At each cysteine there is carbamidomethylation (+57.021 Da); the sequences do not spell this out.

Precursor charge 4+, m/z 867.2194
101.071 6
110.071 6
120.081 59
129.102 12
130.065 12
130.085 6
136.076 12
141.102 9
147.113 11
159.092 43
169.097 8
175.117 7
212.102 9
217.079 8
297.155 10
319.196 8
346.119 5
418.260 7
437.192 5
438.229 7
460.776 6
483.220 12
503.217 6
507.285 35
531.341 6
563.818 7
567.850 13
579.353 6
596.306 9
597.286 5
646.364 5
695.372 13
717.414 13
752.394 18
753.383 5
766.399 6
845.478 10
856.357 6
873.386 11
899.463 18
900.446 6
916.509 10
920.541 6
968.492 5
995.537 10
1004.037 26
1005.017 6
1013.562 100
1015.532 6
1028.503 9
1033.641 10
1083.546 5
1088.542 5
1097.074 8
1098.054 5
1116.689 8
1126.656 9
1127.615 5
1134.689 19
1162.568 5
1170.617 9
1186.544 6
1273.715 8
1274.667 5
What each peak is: 101.071: imm Q, 110.071: imm H, 120.081: imm F, 129.102: y1-H2O, 130.085: y1-NH3, 136.076: imm Y, 141.102: PA-CO internal, 147.113: y1, 159.092: imm W, 169.097: PA internal, 212.102: PN internal, 297.155: PAQ internal, 319.196: y3, 418.260: y4, 460.776: b8(2+), 483.220: PAQAD internal, 507.285: y10(2+), 531.341: y5, 563.818: y11(2+), 567.850: b10(2+), 579.353: b5, 596.306: PAQADI internal, 717.414: y7, 845.478: y8, 916.509: y9, 920.541: b8, 995.537: y10-H2O, 1004.037: b18(2+), 1013.562: y10, 1033.641: b9, 1088.542: b19-NH3(2+), 1097.074: b19(2+), 1116.689: b10-H2O, 1126.656: y11, 1134.689: b10, 1170.617: b20(2+), 1273.715: y12
Match: KSIHIILDLTPNYQGQNAWFLPAQADIVATK
Certainty: confident, 99%
Competing matches: none found
Mods: none
Molecular formula: C160H249N41O45
Calculated monoisotopic mass: 3464.8456 Da
Mass error: +0.8 ppm
Bond coverage: 15 of 30
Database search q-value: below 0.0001
Protein: Amino acid transporter heavy chain SLC3A2 (Slc3a2, P10852)
Protein's organism: Mus musculus
Precursor neutral mass: 3464.848 Da
Stretches of unproven order: K1-I5, I6-D8, P11-A18, A25-D26, A29-T30

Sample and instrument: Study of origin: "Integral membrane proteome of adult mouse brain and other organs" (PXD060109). The sample was sourced from Mus musculus. Protein digestion was performed with trypsin.